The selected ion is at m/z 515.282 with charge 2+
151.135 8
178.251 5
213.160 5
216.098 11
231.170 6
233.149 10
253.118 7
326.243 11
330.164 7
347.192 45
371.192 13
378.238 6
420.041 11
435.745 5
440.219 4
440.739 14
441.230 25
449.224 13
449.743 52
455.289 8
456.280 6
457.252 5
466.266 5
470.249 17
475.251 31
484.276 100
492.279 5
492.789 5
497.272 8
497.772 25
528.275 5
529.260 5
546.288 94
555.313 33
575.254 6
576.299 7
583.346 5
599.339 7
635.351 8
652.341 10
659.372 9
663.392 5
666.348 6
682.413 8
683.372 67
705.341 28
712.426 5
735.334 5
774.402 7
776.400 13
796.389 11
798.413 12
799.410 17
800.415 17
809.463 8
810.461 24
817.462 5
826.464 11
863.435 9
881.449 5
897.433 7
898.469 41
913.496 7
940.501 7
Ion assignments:
484.276	b5
546.288	y5
683.372	b7
347.192	y3
898.469	b9
555.313	b6
475.251	y4
371.192	b4
216.098	int. QS
659.372	y6
940.501	y9-H2O
774.402	y7
330.164	y3-NH3
666.348	b7-NH3
456.280	a5
529.260	y5-NH3
466.266	b5-H2O
528.275	y5-H2O
Candidates, best first:
#1 ALADIAQSQL - 0.99
Modifications: none
Calculated monoisotopic mass: 1028.5502 Da
Protein match: Mediator of RNA polymerase II transcription subunit 21 (MED21, Q13503)
Residues: 121-130
Observed mass: 1028.549 Da
Residues whose order the peaks leave open: A1-A3, S8-Q9
Further peaks fit a co-eluting peptide: VLIEGSINSV, 2+, precursor 515.79. Ions: b2 213.160, b3 326.243, b4 455.289, y6 576.299, b6 599.339, y7 705.341, b7 712.426, b8 826.464, b9 913.496

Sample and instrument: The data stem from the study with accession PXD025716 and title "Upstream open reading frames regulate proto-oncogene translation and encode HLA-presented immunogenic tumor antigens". The sample was prepared from Homo sapiens. The sample: material: CD34-enriched hematopoietic progenitor cells from mobilized blood; clinical group: benign (no hematological malignancy); extract: HLA class I peptides (W6/32 immunoaffinity); method: nano-LC-MS/MS, Orbitrap Fusion Lumos, CID, positive. No protease was added before measurement. Fragmentation was done with CID.